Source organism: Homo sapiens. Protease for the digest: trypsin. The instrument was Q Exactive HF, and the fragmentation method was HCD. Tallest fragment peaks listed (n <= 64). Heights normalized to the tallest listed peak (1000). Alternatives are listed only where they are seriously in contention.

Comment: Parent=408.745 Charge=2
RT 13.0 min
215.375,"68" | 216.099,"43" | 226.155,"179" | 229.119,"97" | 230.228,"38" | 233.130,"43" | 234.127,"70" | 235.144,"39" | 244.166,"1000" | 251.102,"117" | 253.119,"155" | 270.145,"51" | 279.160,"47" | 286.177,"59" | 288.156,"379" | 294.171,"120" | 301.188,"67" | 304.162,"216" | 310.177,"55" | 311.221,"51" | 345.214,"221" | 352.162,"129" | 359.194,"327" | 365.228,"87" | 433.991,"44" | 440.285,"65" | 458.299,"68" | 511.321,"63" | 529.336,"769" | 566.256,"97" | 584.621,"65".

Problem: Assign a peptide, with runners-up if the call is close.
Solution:
1. SK[+72.0211]AITPK [very likely]

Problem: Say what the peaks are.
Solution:
226.155	y2-H2O+
244.166	y2+
270.145	b2-H2O+
286.177	internal AIT
288.156	b2+
345.214	y3+
359.194	b3+
365.228	y6++
440.285	y4-H2O+
458.299	y4+
511.321	y5-H2O+
529.336	y5+

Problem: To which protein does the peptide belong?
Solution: Anillin (ANLN, Q9NQW6), residues 902 to 908.

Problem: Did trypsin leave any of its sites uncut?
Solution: No, none.

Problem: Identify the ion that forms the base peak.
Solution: Ion y2+ is the peak at m/z 244.166: the last 2 residues (PK), charge 1+.